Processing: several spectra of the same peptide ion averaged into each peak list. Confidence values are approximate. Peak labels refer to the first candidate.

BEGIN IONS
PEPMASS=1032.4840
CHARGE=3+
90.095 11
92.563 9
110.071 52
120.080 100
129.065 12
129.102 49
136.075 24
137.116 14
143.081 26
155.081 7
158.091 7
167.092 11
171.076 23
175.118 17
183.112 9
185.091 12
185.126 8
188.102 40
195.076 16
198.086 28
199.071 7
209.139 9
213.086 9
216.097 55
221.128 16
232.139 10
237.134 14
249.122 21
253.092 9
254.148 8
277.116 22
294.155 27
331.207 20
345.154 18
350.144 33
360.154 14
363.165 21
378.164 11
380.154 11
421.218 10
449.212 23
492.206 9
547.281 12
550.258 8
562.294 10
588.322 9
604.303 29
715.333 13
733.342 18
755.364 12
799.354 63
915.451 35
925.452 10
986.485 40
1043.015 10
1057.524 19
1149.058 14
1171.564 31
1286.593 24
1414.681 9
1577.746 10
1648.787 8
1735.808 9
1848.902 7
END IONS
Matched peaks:
- 120.080: imm. F
- 216.097: b2
- 110.071: imm. H
- 188.102: a2
- 350.144: int. PDH
- 604.303: y6
- 198.086: b2-H2O
- 136.075: imm. Y
- 449.212: int. PDHV
- 363.165: b3
- 331.207: y3
- 345.154: b3-H2O
- 733.342: y7
- 175.118: y1
- 360.154: int. VME
- 715.333: y7-H2O
- 547.281: y5
- 378.164: int. TFE
- 562.294: int. PDHVL
- 232.139: y2
- 492.206: b4
- 158.091: y1-NH3
- 199.071: b2-NH3
Peptide matches:
#1 NTFET[+57.0215]TPDHVLSAYKDNAAVMEGSEVGR	0.90
Modified residues: carbamidomethylation on T5
Theoretical neutral mass: 3094.4302 Da
Intensity explained: 46%
Source protein: Phosphoribosylformylglycinamidine synthase (purL, P15254)

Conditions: The biological source of the sample is Escherichia coli. Spectra were acquired by HCD fragmentation.